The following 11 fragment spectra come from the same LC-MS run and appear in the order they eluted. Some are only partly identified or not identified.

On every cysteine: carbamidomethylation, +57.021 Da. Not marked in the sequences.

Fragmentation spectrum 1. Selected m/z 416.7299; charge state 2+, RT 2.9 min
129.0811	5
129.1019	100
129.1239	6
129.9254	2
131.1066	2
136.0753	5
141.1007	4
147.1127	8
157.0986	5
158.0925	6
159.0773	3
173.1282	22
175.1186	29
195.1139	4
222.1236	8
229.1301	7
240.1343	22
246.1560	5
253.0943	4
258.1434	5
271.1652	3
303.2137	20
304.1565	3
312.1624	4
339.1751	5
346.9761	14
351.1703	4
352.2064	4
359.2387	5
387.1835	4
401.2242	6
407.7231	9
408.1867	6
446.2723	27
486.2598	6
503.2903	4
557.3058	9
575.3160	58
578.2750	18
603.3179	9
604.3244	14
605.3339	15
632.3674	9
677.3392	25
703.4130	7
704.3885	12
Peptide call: EKESIAR [0.90]
Theoretical neutral mass: 831.4450 Da | Explained intensity: 36% | Bonds covered: 6 of 6
Ions assigned:
  158.0925 y1-NH3
  175.1186 y1
  229.1301 y2-NH3
  240.1343 b2-H2O
  246.1560 y2
  258.1434 b2
  352.2064 y6(2+)
  359.2387 y3
  387.1835 b3
  407.7231 precursor-H2O(2+)
  446.2723 y4
  557.3058 y5-H2O
  575.3160 y5
  703.4130 y6

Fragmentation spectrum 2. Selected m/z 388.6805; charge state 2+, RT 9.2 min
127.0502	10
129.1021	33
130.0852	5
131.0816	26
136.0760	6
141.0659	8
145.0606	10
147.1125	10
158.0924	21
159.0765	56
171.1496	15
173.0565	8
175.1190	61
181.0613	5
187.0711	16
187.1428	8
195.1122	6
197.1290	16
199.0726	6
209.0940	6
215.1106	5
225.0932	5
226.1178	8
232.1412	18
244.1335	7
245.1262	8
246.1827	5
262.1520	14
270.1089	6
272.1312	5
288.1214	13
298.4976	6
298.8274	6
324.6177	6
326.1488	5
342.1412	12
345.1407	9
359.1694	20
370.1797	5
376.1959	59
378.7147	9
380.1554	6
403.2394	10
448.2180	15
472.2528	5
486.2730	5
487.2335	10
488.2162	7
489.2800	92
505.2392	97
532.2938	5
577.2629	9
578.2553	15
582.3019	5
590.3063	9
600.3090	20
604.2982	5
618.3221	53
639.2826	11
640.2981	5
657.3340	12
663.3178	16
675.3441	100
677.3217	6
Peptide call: DGVGSEGR [0.70]
Ions assigned:
  145.0606 a2
  158.0924 y1-NH3
  173.0565 b2
  175.1190 y1
  215.1106 y2-NH3
  232.1412 y2
  244.1335 a3
  448.2180 y4
  487.2335 y5-H2O
  488.2162 y5-NH3
  505.2392 y5
  604.2982 y6

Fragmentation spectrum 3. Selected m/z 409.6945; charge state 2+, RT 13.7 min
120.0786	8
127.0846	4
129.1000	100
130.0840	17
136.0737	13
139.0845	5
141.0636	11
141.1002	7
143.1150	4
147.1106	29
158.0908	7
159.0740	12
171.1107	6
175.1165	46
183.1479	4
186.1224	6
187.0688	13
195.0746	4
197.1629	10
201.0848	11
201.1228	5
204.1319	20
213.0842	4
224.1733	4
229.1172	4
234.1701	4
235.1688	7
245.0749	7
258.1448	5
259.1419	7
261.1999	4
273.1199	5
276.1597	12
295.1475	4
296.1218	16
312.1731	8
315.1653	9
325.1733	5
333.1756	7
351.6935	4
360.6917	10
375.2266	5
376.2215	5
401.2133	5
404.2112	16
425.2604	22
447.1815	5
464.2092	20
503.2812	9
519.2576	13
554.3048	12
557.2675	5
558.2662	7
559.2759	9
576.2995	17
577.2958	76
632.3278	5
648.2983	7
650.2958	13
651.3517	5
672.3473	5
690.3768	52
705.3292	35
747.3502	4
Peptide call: not identified

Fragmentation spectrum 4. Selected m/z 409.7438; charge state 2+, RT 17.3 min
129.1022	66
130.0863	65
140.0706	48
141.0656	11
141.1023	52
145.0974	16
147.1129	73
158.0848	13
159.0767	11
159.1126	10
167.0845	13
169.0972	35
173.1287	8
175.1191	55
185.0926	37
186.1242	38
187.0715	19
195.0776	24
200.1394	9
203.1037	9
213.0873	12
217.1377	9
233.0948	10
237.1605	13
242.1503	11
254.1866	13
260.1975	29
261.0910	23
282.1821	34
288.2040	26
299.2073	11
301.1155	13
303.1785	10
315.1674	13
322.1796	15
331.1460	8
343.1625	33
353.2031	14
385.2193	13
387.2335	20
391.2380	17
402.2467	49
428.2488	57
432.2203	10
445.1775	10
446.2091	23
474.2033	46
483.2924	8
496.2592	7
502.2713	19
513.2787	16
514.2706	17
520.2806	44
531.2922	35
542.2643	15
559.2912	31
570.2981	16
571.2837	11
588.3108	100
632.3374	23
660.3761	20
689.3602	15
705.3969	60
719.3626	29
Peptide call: EGKLMIK [0.50]
Ions assigned:
  129.1022 y1-H2O
  130.0863 y1-NH3
  147.1129 y1
  159.0767 a2
  187.0715 b2
  260.1975 y2
  299.2073 internal GKL
  315.1674 b3
  391.2380 y3
  428.2488 b4
  531.2922 a5
  542.2643 b5-NH3
  559.2912 b5

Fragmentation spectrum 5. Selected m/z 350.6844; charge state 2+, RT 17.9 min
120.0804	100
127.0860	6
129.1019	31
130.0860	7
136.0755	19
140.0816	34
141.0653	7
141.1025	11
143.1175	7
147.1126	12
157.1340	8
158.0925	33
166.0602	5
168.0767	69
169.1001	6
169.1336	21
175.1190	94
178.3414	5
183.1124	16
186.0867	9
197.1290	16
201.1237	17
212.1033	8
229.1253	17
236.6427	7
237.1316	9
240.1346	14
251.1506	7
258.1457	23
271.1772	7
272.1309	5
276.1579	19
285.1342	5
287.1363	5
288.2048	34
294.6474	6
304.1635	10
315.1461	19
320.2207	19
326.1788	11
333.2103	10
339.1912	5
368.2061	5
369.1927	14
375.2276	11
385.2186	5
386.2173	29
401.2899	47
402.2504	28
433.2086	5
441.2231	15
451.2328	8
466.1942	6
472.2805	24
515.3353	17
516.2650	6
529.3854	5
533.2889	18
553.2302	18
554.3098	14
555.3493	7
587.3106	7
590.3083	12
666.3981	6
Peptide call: not identified

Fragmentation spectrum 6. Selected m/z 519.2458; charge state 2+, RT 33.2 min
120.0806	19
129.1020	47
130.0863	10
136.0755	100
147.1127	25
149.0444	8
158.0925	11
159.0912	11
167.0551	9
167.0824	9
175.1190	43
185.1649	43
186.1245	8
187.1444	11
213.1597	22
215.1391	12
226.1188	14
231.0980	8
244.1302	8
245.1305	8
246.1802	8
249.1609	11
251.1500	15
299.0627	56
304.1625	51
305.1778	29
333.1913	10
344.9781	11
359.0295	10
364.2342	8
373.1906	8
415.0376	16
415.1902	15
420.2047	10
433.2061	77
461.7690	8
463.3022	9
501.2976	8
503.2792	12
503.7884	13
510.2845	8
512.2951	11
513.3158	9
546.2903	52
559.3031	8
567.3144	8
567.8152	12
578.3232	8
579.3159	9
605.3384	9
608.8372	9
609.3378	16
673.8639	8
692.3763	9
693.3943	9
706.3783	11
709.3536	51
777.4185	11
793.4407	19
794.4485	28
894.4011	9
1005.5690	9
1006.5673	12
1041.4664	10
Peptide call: not identified

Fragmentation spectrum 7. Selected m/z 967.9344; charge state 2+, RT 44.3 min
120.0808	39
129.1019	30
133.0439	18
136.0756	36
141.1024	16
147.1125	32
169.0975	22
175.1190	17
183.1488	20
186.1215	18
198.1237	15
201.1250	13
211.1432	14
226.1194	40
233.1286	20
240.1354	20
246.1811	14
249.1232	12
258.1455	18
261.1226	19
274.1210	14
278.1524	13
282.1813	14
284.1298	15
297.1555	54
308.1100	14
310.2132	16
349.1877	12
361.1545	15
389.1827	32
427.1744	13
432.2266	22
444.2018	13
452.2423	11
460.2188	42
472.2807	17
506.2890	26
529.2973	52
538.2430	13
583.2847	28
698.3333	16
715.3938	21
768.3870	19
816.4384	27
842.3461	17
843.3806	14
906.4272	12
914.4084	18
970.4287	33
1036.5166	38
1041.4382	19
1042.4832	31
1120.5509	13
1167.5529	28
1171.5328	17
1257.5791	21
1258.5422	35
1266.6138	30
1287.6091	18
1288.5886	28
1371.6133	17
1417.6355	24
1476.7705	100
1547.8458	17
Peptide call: LGSFCLSEAGAGSDSFAMK [0.70]
Ions assigned:
  120.0808 Imm-F
  129.1019 y1-H2O
  133.0439 Imm-C(cam)
  147.1125 y1
  240.1354 b3-H2O
  258.1455 b3
  261.1226 y2-NH3
  278.1524 y2
  349.1877 y3
  583.2847 y5
  970.4287 y10

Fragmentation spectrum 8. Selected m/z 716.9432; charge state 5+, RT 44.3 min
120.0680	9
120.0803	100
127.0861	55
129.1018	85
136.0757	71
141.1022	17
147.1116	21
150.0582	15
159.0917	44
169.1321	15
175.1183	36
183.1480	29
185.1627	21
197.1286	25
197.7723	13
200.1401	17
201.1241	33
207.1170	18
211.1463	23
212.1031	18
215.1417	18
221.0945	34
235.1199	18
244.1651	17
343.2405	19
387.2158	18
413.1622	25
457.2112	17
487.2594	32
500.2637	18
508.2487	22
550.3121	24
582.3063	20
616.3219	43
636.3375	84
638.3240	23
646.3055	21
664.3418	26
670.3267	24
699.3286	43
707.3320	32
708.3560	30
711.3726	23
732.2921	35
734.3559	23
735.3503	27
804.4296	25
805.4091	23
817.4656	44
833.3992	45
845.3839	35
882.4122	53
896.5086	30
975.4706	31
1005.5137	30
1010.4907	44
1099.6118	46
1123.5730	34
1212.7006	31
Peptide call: no reliable match

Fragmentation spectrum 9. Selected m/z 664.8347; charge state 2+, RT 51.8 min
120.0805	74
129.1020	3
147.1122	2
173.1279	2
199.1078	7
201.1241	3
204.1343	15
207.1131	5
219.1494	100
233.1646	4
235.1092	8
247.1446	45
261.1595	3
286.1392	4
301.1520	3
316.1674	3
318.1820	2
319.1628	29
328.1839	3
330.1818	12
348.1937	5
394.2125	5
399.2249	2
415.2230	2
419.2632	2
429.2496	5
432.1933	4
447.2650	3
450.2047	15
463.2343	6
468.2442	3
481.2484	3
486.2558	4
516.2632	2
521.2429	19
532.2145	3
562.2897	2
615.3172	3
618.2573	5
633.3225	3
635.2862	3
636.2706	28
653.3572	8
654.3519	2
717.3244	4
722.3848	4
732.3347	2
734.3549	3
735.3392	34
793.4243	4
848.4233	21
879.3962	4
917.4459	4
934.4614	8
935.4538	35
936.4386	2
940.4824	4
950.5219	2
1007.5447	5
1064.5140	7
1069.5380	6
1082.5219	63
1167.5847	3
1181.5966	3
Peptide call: no peptide assigned

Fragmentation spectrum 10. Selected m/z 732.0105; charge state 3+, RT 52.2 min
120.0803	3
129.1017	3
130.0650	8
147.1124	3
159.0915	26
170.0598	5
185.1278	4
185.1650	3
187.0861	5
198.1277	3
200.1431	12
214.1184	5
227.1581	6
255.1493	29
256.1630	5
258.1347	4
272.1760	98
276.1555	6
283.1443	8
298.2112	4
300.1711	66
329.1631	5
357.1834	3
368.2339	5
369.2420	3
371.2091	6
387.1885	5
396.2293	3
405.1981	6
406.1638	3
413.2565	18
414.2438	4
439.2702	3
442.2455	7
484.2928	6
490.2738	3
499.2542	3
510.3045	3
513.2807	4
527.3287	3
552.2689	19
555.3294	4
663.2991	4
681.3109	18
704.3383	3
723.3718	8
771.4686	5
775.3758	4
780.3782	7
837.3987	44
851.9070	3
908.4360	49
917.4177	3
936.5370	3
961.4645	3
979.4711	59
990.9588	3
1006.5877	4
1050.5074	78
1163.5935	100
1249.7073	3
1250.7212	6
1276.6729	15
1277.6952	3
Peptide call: unidentified
Seems to contain ions of: WLLAAAGVEFEEK/2 at m/z 731.88, with y1 147.1124, y2 276.1555, b2 300.1711, y3 405.1981, b3 413.2565, b4 484.2928, y4 552.2689, b5 555.3294, y5 681.3109, y6 780.3782, y7 837.3987, y8 908.4360, y9 979.4711, y10 1050.5074, y11 1163.5935, y12 1276.6729

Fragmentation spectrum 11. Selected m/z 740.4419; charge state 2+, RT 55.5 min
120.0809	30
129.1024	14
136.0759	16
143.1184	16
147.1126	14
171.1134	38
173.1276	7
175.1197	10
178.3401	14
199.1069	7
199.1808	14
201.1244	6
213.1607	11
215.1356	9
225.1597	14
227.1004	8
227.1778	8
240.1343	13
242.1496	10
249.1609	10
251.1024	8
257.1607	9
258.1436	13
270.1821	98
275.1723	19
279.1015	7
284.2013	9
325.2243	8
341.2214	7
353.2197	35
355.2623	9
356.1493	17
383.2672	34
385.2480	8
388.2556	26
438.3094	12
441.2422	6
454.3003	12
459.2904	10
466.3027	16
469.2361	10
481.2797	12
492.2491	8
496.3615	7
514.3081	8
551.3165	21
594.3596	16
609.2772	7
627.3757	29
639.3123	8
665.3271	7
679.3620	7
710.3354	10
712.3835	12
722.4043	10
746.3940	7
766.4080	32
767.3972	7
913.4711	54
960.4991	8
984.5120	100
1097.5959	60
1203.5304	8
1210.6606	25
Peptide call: no confident match
Seems to contain ions of: GLVLIAFSQYLQK/2 at m/z 740.43, with y1 147.1126, b2 171.1134, b3 270.1821, y2 275.1723, b4 383.2672, y3 388.2556, y4 551.3165, y6 766.4080, y8 984.5120, y9 1097.5959

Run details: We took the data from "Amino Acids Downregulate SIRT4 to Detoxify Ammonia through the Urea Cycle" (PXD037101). The analysed material came from Mus musculus. Digestion enzyme: trypsin. MS instrument: Orbitrap Fusion Lumos | fragmentation: HCD.